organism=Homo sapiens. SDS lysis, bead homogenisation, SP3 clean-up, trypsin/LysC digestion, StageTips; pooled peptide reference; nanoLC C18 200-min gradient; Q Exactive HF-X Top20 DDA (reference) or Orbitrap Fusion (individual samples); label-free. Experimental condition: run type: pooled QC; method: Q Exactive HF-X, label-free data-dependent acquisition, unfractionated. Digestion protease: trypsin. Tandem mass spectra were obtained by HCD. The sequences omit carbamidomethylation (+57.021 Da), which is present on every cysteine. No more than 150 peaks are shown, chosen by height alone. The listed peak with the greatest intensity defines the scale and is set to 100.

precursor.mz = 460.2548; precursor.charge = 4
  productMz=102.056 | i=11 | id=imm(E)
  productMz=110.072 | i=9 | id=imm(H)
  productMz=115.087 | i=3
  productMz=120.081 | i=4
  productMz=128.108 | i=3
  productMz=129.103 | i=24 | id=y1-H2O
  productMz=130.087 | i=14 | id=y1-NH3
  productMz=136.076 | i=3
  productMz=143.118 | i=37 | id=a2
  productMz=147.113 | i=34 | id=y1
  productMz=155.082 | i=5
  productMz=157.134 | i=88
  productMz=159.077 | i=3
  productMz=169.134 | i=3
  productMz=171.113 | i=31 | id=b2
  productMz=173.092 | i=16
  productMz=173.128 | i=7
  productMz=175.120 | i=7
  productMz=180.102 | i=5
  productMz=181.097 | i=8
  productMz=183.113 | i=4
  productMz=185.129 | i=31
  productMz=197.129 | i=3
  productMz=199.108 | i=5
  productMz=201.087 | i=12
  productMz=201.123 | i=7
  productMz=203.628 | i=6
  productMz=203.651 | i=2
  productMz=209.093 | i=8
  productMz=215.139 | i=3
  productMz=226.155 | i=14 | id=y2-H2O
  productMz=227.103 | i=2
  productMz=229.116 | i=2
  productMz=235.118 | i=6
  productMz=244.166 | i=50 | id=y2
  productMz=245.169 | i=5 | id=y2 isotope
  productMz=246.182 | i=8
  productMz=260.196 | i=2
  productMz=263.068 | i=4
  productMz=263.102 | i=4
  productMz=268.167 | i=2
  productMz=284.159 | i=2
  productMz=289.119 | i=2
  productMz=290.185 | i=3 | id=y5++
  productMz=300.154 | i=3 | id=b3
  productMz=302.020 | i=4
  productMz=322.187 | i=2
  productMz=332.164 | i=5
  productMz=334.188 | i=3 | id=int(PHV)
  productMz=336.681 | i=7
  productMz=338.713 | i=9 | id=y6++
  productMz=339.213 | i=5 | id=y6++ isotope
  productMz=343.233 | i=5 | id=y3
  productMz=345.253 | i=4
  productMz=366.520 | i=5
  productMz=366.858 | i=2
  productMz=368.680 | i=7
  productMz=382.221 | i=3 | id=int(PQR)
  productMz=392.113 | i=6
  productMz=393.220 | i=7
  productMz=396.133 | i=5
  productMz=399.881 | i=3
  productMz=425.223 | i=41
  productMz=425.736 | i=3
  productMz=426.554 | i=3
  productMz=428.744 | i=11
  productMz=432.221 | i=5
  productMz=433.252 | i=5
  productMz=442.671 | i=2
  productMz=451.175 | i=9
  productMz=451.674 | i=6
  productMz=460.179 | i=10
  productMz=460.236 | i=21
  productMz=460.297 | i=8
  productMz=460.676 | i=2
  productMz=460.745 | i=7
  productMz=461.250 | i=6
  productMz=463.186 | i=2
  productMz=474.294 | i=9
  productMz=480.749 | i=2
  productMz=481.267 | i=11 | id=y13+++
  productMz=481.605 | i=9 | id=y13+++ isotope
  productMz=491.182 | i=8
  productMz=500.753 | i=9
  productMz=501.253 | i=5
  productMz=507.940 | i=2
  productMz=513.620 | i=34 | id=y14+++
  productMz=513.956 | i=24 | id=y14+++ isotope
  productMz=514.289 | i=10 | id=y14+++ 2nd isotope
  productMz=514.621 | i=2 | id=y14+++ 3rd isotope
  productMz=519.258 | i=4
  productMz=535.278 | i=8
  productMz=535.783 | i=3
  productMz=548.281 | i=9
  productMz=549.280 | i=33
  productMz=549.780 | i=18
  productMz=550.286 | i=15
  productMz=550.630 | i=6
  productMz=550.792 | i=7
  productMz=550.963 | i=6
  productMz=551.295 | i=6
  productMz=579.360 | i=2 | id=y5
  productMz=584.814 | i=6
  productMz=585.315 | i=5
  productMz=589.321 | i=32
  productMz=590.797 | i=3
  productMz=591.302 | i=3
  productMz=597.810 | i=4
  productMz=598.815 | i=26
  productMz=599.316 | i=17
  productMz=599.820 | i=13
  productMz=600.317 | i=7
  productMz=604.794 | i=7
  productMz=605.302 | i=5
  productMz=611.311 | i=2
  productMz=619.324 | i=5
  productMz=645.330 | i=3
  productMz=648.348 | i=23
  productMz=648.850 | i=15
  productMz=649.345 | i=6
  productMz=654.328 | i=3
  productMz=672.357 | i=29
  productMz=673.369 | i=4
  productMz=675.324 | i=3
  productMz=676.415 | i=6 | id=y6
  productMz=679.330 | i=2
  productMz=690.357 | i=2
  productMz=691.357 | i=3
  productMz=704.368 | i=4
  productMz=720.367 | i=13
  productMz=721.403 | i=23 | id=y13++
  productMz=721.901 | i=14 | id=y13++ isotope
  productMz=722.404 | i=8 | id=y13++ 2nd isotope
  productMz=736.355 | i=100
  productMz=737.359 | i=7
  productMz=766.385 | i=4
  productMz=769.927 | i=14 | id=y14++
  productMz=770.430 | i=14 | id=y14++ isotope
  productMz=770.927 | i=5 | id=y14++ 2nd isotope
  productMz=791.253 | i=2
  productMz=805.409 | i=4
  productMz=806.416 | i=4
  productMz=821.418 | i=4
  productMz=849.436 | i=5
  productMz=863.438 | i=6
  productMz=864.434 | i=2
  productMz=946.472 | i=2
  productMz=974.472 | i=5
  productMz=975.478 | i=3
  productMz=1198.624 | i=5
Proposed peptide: VAEPPQRPASEPHVVPK, near certain
Modifications: none
Formula: C82H132N24O24
Monoisotopic mass: 1836.9846 Da
Mass error: +3.0 ppm
Bonds covered: 8 of 16
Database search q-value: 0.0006
Protein: Titin (TTN, Q8WZ42)
Residues: 746-762
Residues the ladder does not order: V1-A2, P5-E11, H13-V14
Probably mixed in: ALM[+15.9949]DEVVK, 2+, precursor 460.74. Ions: b2 at 185.129, y2 at 246.182, b3 at 332.164, y3 at 345.253, y4 at 474.294, y5 at 589.321, y6 at 736.355, y7 at 849.436